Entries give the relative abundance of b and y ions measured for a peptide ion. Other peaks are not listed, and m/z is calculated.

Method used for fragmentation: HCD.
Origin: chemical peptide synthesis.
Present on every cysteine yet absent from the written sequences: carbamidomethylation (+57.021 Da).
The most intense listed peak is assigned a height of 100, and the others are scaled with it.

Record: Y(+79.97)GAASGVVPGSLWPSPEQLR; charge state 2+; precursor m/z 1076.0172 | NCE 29
mz:175.119 int:1 [y(1)]
mz:301.058 int:1 [b(2)]
mz:372.096 int:6 [b(3)]
mz:443.133 int:3 [b(4)]
mz:587.186 int:2 [b(6)]
mz:642.357 int:5 [y(5)]
mz:683.859 int:6 [y(12)²⁺]
mz:686.255 int:15 [b(7)]
mz:729.389 int:1 [y(6)]
mz:733.394 int:1 [y(13)²⁺]
mz:785.323 int:20 [b(8)]
mz:826.442 int:36 [y(7)]
mz:1012.521 int:14 [y(8)]
mz:1125.605 int:3 [y(9)]
mz:1269.659 int:4 [y(11)]
mz:1325.593 int:4 [b(13)]
mz:1366.711 int:100 [y(12)]
mz:1465.780 int:14 [y(13)]
mz:1621.870 int:4 [y(15)]
mz:1708.902 int:1 [y(16)]

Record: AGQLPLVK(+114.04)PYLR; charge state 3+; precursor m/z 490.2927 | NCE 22
mz:129.066 int:8 [b(2)]
mz:175.119 int:1 [y(1)]
mz:257.124 int:26 [b(3)]
mz:274.663 int:16 [y(4)²⁺]
mz:370.208 int:15 [b(4)]
mz:395.732 int:39 [y(5)²⁺]
mz:445.266 int:15 [y(6)²⁺]
mz:451.266 int:3 [y(3)]
mz:461.279 int:12 [b(8)²⁺]
mz:467.261 int:3 [b(5)]
mz:501.808 int:3 [y(7)²⁺]
mz:548.319 int:87 [y(4)]
mz:550.335 int:100 [y(8)²⁺]
mz:580.345 int:9 [b(6)]
mz:606.877 int:35 [y(9)²⁺]
mz:670.906 int:7 [y(10)²⁺]
mz:679.414 int:15 [b(7)]
mz:699.417 int:14 [y(11)²⁺]
mz:790.457 int:10 [y(5)]
mz:889.525 int:3 [y(6)]
mz:921.552 int:4 [b(8)]
mz:1002.609 int:1 [y(7)]
mz:1099.662 int:3 [y(8)]

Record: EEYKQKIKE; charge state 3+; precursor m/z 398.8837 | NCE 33
mz:148.060 int:78 [y(1)]
mz:276.155 int:100 [y(2)]
mz:387.248 int:46 [y(6)²⁺]
mz:389.239 int:35 [y(3)]
mz:468.779 int:44 [y(7)²⁺]
mz:517.334 int:35 [y(4)]
mz:524.295 int:56 [b(8)²⁺]
mz:533.301 int:9 [y(8)²⁺]
mz:645.393 int:36 [y(5)]
mz:773.488 int:15 [y(6)]

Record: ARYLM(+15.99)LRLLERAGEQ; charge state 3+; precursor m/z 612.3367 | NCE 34
mz:147.076 int:67 [y(1)]
mz:228.146 int:17 [b(2)]
mz:460.760 int:17 [b(7)²⁺]
mz:504.293 int:17 [b(4)]
mz:592.841 int:33 [y(10)²⁺]
mz:651.328 int:17 [b(5)]
mz:689.321 int:33 [y(6)]
mz:722.901 int:17 [y(12)²⁺]
mz:802.405 int:50 [y(7)]
mz:804.432 int:100 [y(13)²⁺]
mz:915.489 int:33 [y(8)]

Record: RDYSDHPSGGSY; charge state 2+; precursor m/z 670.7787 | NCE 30
mz:182.081 int:4 [y(1)]
mz:269.113 int:5 [y(2)]
mz:272.135 int:4 [b(2)]
mz:326.135 int:1 [y(3)]
mz:383.156 int:2 [y(4)]
mz:387.662 int:18 [b(6)²⁺]
mz:435.199 int:1 [b(3)]
mz:436.188 int:5 [b(7)²⁺]
mz:470.188 int:4 [y(5)]
mz:479.704 int:19 [b(8)²⁺]
mz:508.215 int:11 [b(9)²⁺]
mz:536.726 int:25 [b(10)²⁺]
mz:567.241 int:63 [y(6)]
mz:580.242 int:23 [b(11)²⁺]
mz:637.258 int:49 [b(5)]
mz:704.300 int:4 [y(7)]
mz:774.317 int:100 [b(6)]
mz:819.327 int:1 [y(8)]
mz:1069.422 int:2 [y(10)]
mz:1072.444 int:1 [b(10)]
mz:1184.449 int:2 [y(11)]

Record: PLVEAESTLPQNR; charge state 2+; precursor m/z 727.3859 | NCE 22
mz:211.144 int:25 [b(2)]
mz:310.213 int:17 [b(3)]
mz:439.255 int:17 [b(4)]
mz:510.292 int:17 [b(5)]
mz:514.273 int:100 [y(4)]
mz:627.357 int:17 [y(5)]
mz:639.335 int:17 [b(6)]
mz:726.367 int:8 [b(7)]
mz:728.405 int:17 [y(6)]
mz:815.437 int:33 [y(7)]
mz:940.499 int:25 [b(9)]
mz:944.480 int:25 [y(8)]
mz:1015.517 int:25 [y(9)]
mz:1144.559 int:25 [y(10)]
mz:1243.628 int:25 [y(11)]